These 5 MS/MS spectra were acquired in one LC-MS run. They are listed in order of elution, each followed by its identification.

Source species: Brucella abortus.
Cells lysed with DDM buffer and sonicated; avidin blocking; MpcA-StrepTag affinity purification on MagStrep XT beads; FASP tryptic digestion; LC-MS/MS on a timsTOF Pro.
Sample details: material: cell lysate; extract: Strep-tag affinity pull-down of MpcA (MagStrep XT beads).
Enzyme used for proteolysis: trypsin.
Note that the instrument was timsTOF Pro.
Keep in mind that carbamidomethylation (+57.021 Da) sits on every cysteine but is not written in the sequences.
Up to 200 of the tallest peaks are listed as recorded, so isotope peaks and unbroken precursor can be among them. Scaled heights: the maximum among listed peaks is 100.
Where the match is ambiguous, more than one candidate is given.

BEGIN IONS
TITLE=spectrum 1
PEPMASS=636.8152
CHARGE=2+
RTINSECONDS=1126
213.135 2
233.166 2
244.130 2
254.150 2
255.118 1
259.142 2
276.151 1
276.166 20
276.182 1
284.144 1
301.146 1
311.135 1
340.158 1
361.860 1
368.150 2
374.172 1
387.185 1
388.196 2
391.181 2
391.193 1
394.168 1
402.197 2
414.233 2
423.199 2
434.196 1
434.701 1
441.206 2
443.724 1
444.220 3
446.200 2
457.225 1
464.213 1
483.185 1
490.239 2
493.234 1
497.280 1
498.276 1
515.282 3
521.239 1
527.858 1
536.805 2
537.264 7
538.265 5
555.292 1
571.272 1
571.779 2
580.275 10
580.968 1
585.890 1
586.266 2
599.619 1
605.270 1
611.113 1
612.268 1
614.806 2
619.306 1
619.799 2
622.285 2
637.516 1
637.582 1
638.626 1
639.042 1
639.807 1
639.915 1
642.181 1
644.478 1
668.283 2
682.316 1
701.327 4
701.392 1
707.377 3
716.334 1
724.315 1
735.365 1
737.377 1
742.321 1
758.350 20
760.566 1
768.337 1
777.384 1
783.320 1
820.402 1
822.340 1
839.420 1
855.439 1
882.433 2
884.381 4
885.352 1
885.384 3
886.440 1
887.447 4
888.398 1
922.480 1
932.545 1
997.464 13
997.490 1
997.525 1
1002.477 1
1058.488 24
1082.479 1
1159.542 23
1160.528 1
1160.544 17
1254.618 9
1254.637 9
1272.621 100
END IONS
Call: LTGDKGYFDTR
Match probability: 99%
Close rivals: none close
Chemical formula: C56H85N15O19
Precursor error: +1.0 ppm
Matched intensity: 66%
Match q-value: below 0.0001
Explained peaks: [(276.166, "y2"), (391.193, "y3"), (701.327, "y5"), (758.350, "y6"), (886.440, "y7"), (443.724, "y7++"), (1058.488, "y9"), (1159.542, "y10"), (580.275, "y10++"), (387.185, "b4"), (515.282, "b5"), (735.365, "b7"), (882.433, "b8"), (997.464, "b9"), (259.142, "y2-NH3"), (374.172, "y3-NH3"), (521.239, "y4-NH3"), (571.272, "y10-H2O++"), (254.150, "b3-H2O"), (497.280, "b5-H2O"), (490.239, "b9-H2O++"), (707.377, "a7"), (1272.621, "precursor"), (402.197, "internal-TGDK"), (464.213, "internal-DKGY"), (483.185, "internal-GYFD"), (1160.544, "y10 M+1")]

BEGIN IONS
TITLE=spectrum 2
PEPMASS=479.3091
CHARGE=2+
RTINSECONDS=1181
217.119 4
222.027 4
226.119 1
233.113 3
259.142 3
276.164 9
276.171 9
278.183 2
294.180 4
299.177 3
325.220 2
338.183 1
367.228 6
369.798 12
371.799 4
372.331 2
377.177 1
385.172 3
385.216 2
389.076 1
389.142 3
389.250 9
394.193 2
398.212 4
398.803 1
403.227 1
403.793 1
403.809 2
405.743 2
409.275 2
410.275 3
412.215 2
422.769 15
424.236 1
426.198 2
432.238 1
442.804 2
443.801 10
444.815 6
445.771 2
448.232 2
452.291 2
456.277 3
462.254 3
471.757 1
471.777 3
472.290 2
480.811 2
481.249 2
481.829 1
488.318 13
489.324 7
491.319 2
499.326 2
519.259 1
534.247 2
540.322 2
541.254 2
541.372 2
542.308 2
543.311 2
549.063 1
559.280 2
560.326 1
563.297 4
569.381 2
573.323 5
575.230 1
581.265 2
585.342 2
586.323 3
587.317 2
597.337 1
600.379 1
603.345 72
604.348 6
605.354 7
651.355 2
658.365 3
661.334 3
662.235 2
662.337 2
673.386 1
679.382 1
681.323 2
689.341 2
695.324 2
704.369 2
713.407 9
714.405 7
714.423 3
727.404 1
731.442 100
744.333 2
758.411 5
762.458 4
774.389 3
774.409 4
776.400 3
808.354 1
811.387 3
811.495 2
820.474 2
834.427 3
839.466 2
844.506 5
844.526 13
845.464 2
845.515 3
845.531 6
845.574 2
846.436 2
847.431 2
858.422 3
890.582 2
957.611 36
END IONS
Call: ILKDVITR
Match probability: 99%
Close rivals: none close
Chemical formula: C43H80N12O12
Precursor error: +1.9 ppm
Matched intensity: 53%
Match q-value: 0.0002
Explained peaks: [(276.164, "y2"), (389.250, "y3"), (488.318, "y4"), (603.345, "y5"), (731.442, "y6"), (844.526, "y7"), (422.769, "y7++"), (259.142, "y2-NH3"), (585.342, "y5-H2O"), (586.323, "y5-NH3"), (452.291, "b4-H2O"), (957.611, "precursor"), (489.324, "y4 M+1"), (604.348, "y5 M+1"), (845.531, "y7 M+1")]

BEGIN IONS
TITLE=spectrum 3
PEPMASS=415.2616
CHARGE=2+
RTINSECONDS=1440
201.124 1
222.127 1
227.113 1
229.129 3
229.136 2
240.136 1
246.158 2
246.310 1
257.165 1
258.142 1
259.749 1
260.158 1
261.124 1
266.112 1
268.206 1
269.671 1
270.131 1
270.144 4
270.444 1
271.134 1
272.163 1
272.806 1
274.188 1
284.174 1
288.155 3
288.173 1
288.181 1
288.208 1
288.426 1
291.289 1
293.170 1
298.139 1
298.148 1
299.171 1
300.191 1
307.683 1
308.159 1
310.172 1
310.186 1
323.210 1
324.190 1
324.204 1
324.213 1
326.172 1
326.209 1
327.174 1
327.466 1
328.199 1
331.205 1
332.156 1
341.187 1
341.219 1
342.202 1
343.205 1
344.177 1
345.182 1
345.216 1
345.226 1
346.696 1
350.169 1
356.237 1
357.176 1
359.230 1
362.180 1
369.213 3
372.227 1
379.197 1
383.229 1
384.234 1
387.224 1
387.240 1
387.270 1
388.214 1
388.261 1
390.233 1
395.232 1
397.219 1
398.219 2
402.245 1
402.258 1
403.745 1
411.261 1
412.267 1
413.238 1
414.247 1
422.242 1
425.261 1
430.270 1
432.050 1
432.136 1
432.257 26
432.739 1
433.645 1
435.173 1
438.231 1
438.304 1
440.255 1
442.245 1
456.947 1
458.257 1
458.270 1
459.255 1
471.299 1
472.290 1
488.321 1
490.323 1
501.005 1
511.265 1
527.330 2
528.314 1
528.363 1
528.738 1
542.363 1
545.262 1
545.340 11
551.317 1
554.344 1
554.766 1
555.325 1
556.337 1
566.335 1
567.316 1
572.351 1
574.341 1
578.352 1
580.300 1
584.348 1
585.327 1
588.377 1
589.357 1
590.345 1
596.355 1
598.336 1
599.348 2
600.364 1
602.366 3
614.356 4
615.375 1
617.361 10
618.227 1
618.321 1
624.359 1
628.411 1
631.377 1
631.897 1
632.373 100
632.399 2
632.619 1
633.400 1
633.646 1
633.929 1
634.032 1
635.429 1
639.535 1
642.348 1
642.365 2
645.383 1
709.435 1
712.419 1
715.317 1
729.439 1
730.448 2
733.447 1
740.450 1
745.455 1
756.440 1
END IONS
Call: VIETLVR
Match probability: 90%
Close rivals: none close
Chemical formula: C37H68N10O11
Precursor error: +2.1 ppm
Matched intensity: 7%
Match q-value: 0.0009
Explained peaks: [(274.188, "y2"), (387.270, "y3"), (488.321, "y4"), (617.361, "y5"), (730.448, "y6"), (342.202, "b3"), (556.337, "b5"), (257.165, "y2-NH3"), (471.299, "y4-NH3"), (599.348, "y5-H2O"), (324.190, "b3-H2O")]

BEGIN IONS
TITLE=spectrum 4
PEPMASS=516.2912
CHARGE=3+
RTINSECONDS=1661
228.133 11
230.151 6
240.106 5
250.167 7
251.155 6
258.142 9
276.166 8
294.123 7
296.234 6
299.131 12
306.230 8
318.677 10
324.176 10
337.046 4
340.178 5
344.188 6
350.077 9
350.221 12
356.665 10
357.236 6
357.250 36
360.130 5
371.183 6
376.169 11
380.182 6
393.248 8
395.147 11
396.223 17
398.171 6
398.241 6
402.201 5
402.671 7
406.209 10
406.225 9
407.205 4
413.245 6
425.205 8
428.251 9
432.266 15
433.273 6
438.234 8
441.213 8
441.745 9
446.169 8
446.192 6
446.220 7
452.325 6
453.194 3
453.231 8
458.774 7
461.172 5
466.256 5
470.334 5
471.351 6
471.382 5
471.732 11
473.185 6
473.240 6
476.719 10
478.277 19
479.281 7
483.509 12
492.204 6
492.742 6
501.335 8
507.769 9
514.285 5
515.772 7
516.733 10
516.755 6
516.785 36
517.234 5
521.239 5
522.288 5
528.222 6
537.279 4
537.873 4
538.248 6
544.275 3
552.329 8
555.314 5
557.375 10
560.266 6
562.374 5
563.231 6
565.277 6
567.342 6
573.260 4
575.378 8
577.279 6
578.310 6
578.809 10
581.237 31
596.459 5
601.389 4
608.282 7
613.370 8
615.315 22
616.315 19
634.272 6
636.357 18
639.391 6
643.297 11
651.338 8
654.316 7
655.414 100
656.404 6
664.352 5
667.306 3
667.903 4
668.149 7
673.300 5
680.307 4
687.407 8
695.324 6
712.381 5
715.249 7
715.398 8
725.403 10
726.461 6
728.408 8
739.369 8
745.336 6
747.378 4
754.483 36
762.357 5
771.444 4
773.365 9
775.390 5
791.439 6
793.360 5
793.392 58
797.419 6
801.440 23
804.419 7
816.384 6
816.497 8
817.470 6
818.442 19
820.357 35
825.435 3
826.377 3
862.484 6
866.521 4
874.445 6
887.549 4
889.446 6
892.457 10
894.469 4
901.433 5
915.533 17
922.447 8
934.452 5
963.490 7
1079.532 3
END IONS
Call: VIHQGEEVANLPIK
Match probability: 90%
Close rivals: none close
Chemical formula: C69H115N19O21
Precursor error: +0.2 ppm
Matched intensity: 24%
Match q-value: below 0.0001
Explained peaks: [(357.250, "y3"), (470.334, "y4"), (655.414, "y6"), (754.483, "y7"), (350.221, "b3"), (478.277, "b4"), (793.392, "b7"), (892.457, "b8"), (963.490, "b9"), (452.325, "y4-H2O"), (715.398, "y13-H2O++"), (874.445, "b8-H2O"), (473.240, "b9-H2O++"), (396.223, "internal-ANLP"), (398.241, "internal-VANL"), (479.281, "b4 M+1")]

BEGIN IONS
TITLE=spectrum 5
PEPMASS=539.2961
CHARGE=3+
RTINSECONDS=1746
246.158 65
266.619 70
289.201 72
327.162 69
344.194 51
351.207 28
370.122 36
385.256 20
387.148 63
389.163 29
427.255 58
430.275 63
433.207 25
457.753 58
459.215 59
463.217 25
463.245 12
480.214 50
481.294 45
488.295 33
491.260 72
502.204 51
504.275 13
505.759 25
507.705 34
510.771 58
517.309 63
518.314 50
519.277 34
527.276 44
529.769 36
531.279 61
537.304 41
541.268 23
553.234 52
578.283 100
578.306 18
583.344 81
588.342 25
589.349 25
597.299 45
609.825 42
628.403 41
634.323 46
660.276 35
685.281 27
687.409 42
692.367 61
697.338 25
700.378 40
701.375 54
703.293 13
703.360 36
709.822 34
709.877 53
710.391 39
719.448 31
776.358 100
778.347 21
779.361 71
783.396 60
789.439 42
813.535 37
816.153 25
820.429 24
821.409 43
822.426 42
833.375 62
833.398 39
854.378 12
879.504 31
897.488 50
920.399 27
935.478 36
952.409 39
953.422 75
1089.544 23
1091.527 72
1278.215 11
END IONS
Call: VVTVKPGDTMASLAAR
Match probability: 90%
Close rivals: none close
Chemical formula: C69H122N20O22S
Precursor error: -6.1 ppm
Matched intensity: 14%
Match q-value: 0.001
Explained peaks: [(246.158, "y2"), (430.275, "y4"), (517.309, "y5"), (588.342, "y6"), (820.429, "y8"), (935.478, "y9"), (1089.544, "y11"), (897.488, "b9"), (701.375, "y7-H2O"), (700.378, "y14-H2O++"), (879.504, "b9-H2O")]